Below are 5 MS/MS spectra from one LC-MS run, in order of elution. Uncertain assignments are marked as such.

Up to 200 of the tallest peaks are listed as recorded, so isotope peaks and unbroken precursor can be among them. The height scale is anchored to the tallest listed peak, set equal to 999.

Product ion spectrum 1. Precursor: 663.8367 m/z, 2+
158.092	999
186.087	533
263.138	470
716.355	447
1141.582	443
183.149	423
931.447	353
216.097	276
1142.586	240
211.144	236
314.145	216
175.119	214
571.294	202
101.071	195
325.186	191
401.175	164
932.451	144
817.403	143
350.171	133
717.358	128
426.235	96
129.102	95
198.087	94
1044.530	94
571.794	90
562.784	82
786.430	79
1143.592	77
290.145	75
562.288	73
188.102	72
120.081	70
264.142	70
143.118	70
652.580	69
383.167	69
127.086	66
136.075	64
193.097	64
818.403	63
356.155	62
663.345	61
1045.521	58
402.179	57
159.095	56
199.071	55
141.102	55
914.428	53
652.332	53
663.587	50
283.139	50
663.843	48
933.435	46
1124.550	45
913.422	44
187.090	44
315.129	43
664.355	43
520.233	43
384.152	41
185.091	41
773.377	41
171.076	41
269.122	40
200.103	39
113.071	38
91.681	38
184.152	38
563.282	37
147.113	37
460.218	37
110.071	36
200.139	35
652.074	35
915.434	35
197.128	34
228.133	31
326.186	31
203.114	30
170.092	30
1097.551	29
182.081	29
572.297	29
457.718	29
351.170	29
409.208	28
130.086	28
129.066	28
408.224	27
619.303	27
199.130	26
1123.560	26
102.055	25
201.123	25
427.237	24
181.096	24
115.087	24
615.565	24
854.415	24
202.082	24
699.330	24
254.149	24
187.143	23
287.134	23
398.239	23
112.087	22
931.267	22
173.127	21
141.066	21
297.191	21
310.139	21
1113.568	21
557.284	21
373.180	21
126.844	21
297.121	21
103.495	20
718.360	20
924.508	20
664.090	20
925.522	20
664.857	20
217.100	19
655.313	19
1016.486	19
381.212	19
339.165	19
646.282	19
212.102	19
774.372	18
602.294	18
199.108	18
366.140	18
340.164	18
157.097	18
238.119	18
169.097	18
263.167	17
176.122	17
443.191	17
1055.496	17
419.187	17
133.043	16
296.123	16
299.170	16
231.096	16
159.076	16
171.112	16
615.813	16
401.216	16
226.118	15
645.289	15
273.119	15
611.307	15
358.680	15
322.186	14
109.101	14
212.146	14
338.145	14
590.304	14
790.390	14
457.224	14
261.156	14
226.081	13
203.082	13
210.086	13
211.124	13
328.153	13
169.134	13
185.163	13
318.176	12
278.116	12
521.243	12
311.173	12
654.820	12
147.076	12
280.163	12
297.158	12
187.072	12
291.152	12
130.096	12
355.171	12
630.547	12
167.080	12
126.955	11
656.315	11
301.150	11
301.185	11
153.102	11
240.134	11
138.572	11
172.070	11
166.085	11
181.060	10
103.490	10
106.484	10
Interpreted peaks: 175.119 is y1 +R, 290.145 is y2 +D, 419.187 is y3 +E, 520.233 is y4 +T, 619.303 is y5 +V, 716.355 is y6 +P, 358.680 is y6++, 817.403 is y7 +T, 409.208 is y7++, 931.447 is y8 +N, 1044.530 is y9 +L, 1141.582 is y10 +P, 571.294 is y10++, 186.087 is b2 +[+57.0215]-GA, 283.139 is b3 +P, 611.307 is b6 +LNT, 273.119 is y2-NH3, 401.175 is y3-H2O, 699.330 is y6-NH3, 350.171 is y6-NH3++, 457.224 is y8-H2O++, 457.718 is y8-NH3++, 1124.550 is y10-NH3, 562.288 is y10-H2O++, 562.784 is y10-NH3++, 158.092 is a2, 141.102 is internal AP-CO, 169.097 is internal AP, 169.134 is internal PV-CO, 171.112 is internal TP-CO, 173.127 is internal VT-CO, 181.096 is internal TP-H2O, 183.149 is internal PL-CO, 188.102 is internal NT-CO, 197.128 is internal PV, 198.087 is internal NT-H2O, 199.108 is internal TP, 200.139 is internal LN-CO, 201.123 is internal VT, 211.144 is internal PL, 216.097 is internal NT, 228.133 is internal LN, 231.096 is internal TE, 325.186 is internal PLN, 426.235 is internal PLNT, 102.055 is immonium E, 112.087 is immonium R-NH3, 159.095 is a2 isotope, 176.122 is y1 isotope, 184.152 is internal PL-CO isotope, 187.090 is b2 isotope, 212.146 is internal PL isotope, 217.100 is internal NT isotope, 326.186 is internal PLN isotope, 402.179 is y3-H2O isotope, 427.237 is internal PLNT isotope, 563.282 is y10-NH3++ isotope, 571.794 is y10++ isotope, 572.297 is y10++ 2nd isotope, 717.358 is y6 isotope, 718.360 is y6 2nd isotope, 818.403 is y7 isotope, 932.451 is y8 isotope, 1142.586 is y10 isotope, 1143.592 is y10 2nd isotope
Putative peptide: [+57.0215]-GAPLNTPVTEDR
Posterior probability: 0.70
Other contenders: another sequence or form (0.30)

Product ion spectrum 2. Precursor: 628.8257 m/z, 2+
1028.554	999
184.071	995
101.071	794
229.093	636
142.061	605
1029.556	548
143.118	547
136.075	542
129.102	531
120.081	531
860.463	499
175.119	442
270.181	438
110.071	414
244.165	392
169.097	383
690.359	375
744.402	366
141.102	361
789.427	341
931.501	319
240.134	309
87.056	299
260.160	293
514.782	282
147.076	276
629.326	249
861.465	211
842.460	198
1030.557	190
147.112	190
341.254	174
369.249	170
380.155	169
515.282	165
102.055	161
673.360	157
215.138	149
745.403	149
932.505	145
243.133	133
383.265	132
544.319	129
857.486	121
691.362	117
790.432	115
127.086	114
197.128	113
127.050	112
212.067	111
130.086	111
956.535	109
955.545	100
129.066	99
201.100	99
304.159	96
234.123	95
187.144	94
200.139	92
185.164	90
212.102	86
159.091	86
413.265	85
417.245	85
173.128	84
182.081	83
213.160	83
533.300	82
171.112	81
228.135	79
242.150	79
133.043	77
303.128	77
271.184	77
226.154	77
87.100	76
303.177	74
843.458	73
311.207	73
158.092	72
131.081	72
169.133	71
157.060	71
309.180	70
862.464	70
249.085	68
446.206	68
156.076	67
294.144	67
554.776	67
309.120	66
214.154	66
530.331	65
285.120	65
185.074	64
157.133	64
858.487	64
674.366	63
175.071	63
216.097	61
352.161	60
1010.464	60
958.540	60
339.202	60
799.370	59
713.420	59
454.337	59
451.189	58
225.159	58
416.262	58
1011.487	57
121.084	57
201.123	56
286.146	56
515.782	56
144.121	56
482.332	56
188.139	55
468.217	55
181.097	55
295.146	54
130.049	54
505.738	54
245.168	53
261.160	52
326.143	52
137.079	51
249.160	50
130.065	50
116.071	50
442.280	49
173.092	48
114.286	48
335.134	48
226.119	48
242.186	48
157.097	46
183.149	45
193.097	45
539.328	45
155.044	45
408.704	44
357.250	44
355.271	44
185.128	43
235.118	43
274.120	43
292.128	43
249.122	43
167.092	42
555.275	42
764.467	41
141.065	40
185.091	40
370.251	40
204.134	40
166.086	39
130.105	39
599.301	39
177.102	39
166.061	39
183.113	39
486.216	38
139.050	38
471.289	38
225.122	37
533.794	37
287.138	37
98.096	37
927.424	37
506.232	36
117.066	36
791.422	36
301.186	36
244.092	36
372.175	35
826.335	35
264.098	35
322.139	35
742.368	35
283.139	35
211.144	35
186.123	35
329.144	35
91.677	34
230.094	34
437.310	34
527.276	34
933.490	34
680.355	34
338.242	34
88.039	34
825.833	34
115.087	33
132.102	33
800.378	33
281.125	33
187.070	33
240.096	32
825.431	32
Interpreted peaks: 175.119 is y1 +R, 304.159 is y2 +E, 417.245 is y3 +L, 530.331 is y4 +L, 690.359 is y5 +C[+57.0215], 789.427 is y6 +V, 860.463 is y7 +A, 931.501 is y8 +A, 1028.554 is y9 +P, 514.782 is y9++, 229.093 is b2 +[+57.0215]-GN, 326.143 is b3 +P, 468.217 is b5 +AA, 158.092 is y1-NH3, 287.138 is y2-NH3, 842.460 is y7-H2O, 212.067 is b2-NH3, 309.120 is b3-NH3, 380.155 is b4-NH3, 451.189 is b5-NH3, 87.056 is a1, 201.100 is a2, 240.134 is internal PAA, 242.150 is internal AAV, 283.139 is internal NPA, 339.202 is internal PAAV, 102.055 is immonium E, 133.043 is immonium C(cam), 230.094 is b2 isotope, 515.282 is y9++ isotope, 515.782 is y9++ 2nd isotope, 691.362 is y5 isotope, 790.432 is y6 isotope, 843.458 is y7-H2O isotope, 861.465 is y7 isotope, 862.464 is y7 2nd isotope, 932.505 is y8 isotope, 1029.556 is y9 isotope, 1030.557 is y9 2nd isotope
Putative peptide: [+57.0215]-GNPAAVC[+57.0215]LLER
Posterior probability: 0.60
Other contenders: another sequence or form (0.40)

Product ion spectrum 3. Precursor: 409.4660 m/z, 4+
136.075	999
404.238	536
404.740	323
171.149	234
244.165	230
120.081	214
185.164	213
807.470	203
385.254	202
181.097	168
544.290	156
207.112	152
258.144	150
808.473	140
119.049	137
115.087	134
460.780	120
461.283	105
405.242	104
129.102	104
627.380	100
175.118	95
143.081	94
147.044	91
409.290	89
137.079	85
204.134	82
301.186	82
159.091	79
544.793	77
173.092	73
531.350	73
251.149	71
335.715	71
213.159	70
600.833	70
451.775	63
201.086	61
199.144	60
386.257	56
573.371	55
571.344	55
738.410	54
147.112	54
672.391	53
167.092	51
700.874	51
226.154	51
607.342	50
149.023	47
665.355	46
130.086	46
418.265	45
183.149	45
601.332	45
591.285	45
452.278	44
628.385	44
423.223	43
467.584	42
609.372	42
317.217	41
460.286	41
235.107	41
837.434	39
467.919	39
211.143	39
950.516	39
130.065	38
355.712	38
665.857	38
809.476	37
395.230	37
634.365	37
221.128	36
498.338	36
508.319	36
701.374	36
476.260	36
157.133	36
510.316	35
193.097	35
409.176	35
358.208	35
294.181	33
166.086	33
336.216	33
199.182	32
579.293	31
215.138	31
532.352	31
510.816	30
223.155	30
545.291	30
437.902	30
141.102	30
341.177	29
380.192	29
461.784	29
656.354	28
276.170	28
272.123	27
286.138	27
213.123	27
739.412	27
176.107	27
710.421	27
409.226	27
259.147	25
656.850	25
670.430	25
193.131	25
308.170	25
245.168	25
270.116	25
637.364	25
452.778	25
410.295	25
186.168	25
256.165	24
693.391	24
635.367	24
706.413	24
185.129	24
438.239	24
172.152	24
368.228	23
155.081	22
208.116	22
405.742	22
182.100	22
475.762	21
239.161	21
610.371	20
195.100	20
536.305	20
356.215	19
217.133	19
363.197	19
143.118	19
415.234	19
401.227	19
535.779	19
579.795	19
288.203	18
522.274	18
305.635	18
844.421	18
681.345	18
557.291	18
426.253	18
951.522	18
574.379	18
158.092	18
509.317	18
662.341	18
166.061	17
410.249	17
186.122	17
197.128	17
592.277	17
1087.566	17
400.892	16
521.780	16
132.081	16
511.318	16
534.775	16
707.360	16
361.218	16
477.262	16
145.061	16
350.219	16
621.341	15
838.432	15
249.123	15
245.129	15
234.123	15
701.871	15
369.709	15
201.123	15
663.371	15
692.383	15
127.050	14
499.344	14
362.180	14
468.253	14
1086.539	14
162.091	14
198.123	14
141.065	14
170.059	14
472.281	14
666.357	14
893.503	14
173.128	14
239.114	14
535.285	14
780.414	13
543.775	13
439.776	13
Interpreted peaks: no ion series assigned
Putative peptide: no peptide assigned

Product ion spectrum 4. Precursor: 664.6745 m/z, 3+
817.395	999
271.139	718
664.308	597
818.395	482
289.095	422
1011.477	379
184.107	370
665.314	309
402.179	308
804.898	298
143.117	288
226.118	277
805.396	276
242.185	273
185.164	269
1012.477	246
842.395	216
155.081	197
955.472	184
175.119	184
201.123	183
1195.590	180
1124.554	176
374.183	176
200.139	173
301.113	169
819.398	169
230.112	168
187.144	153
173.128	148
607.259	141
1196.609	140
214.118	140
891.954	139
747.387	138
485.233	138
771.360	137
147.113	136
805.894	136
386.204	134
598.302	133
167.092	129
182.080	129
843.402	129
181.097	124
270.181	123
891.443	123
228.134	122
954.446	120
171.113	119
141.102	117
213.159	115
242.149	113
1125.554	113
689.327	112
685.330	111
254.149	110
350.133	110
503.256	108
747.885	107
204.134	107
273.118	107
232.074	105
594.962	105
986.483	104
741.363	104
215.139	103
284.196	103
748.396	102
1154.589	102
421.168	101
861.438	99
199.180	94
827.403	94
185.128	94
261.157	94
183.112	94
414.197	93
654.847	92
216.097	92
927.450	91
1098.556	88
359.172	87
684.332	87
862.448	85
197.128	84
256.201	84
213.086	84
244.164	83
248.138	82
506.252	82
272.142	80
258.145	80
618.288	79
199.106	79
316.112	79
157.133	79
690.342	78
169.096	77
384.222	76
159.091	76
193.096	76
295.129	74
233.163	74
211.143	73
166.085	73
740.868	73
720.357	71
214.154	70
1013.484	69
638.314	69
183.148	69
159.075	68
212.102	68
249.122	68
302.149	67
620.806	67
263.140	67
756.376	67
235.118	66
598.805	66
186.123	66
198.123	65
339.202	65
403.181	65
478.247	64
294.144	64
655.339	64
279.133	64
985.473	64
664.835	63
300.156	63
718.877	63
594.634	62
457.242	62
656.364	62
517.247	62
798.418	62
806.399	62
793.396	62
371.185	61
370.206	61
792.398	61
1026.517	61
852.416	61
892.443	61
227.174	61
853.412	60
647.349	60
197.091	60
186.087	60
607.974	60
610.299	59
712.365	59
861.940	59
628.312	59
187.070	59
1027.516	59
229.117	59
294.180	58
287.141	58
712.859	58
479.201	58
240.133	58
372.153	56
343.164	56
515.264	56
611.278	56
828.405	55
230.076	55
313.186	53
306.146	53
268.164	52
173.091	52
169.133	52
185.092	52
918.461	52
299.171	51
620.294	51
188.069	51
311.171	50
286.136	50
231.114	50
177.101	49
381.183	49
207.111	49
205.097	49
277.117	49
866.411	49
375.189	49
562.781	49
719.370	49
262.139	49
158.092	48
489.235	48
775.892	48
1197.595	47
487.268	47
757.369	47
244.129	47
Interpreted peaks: 175.119 is y1 +R, 479.201 is y4 +SGC[+57.0215], 607.259 is y6 +GA, 720.357 is y7 +L, 817.395 is y8 +P, 954.446 is y9 +H, 1011.477 is y10 +G, 506.252 is y10++, 1124.554 is y11 +L, 562.781 is y11++, 1195.590 is y12 +A, 598.302 is y12++, 654.847 is y13++ +I, 718.877 is y15++ +GA, 747.387 is y16++ +G, 804.898 is y17++ +D, 861.438 is y18++ +I, 918.461 is y19++ +N, 271.139 is b2 +[+57.0215]-VN, 384.222 is b3 +I, 684.332 is b7, 158.092 is y1-NH3, 295.129 is y6-H2O++, 628.312 is b13-NH3++, 792.398 is b17-NH3++, 186.087 is internal GGA, 216.097 is internal GAS, 230.076 is internal DGG, 242.149 is internal GAI, 268.164 is internal PLG, 273.118 is internal GASG, 299.171 is internal GGAI, 301.113 is internal DGGA, 313.186 is internal GAIA, 339.202 is internal PLGA, 272.142 is b2 isotope, 598.805 is y12++ isotope, 747.885 is y16++ isotope, 805.396 is y17++ isotope, 805.894 is y17++ 2nd isotope, 806.399 is y17++ 3rd isotope, 818.395 is y8 isotope, 819.398 is y8 2nd isotope, 861.940 is y18++ isotope, 862.448 is y18++ 2nd isotope, 1012.477 is y10 isotope, 1013.484 is y10 2nd isotope, 1125.554 is y11 isotope
Putative peptide: [+57.0215]-VNIDGGAIALGHPLGASGC[+57.0215]R
Posterior probability: 0.70
Other contenders: another sequence or form (0.30)

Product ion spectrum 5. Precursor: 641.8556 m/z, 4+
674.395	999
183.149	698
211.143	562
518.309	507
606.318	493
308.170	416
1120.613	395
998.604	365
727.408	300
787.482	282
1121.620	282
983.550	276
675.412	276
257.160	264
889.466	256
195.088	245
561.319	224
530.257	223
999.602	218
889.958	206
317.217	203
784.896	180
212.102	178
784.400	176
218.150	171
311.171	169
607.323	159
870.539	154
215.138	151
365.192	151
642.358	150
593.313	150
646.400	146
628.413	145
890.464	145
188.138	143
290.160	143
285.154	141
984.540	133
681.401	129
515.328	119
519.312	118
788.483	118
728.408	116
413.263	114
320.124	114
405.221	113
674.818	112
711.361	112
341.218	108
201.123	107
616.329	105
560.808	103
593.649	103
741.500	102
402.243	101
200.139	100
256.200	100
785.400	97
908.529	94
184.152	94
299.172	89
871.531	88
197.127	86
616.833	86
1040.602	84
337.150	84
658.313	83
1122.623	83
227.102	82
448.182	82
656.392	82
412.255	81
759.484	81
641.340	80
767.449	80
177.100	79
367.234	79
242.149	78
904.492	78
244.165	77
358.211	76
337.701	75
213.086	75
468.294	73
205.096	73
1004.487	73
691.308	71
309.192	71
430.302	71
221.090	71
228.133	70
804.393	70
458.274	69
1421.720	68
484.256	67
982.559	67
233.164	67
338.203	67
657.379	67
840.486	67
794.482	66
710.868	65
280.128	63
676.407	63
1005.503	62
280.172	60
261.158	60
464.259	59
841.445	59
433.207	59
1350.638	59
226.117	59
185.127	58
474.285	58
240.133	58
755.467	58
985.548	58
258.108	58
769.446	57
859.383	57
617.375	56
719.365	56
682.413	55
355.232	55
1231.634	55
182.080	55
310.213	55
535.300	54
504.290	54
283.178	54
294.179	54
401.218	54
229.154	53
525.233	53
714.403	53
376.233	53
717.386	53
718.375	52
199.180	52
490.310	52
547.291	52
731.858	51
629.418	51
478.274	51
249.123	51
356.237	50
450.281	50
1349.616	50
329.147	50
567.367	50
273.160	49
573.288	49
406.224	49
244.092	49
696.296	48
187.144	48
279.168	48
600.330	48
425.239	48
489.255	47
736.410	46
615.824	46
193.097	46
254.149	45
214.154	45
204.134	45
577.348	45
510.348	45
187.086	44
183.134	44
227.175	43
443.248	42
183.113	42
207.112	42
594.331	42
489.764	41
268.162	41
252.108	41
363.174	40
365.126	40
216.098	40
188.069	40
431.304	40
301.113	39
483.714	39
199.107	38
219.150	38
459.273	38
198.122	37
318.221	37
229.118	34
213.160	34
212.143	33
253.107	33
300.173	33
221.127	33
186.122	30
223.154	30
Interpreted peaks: 218.150 is y2 +AK, 317.217 is y3 +V, 430.302 is y4 +I, 567.367 is y5 +H, 681.401 is y6 +N, 794.482 is y7 +I, 908.529 is y8 +N, 1120.613 is y10 +PD, 560.808 is y10++, 710.868 is y13++ +GDQ, 784.400 is y14++ +F, 889.466 is y16++ +PL, 593.313 is y16+++, 195.088 is b2 +HG, 308.170 is b3 +I, 405.221 is b4 +P, 518.309 is b5 +I, 617.375 is b6 +V, 309.192 is b6++, 674.395 is b7 +G, 337.701 is b7++, 787.482 is b8 +I, 200.139 is y2-H2O, 201.123 is y2-NH3, 1231.634 is y11-NH3, 615.824 is y11-H2O++, 616.329 is y11-NH3++, 290.160 is b3-H2O, 656.392 is b7-H2O, 490.310 is b10-H2O++, 280.172 is a3, 646.400 is a7, 759.484 is a8, 301.113 is internal GDQ, 310.213 is internal PIV, 320.124 is internal FGD, 358.211 is internal PLF, 365.192 is internal INH, 367.234 is internal PIVG, 433.207 is internal LFGD, 448.182 is internal FGDQ, 464.259 is internal NHIV, 478.274 is internal INHI, 530.257 is internal PLFGD, 318.221 is y3 isotope, 338.203 is b7++ isotope, 406.224 is b4 isotope, 431.304 is y4 isotope, 519.312 is b5 isotope, 593.649 is y16+++ isotope, 616.833 is y11-NH3++ isotope, 784.896 is y14++ isotope, 785.400 is y14++ 2nd isotope, 788.483 is b8 isotope, 1121.620 is y10 isotope, 1122.623 is y10 2nd isotope
Putative peptide: HGIPIVGIPLFGDQPDNINHIVAK
Posterior probability: 0.99
Other contenders: -

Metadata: Sample details: genotype: wild type; material: liver. The enzyme used for digestion was trypsin. Fragmentation mode: HCD.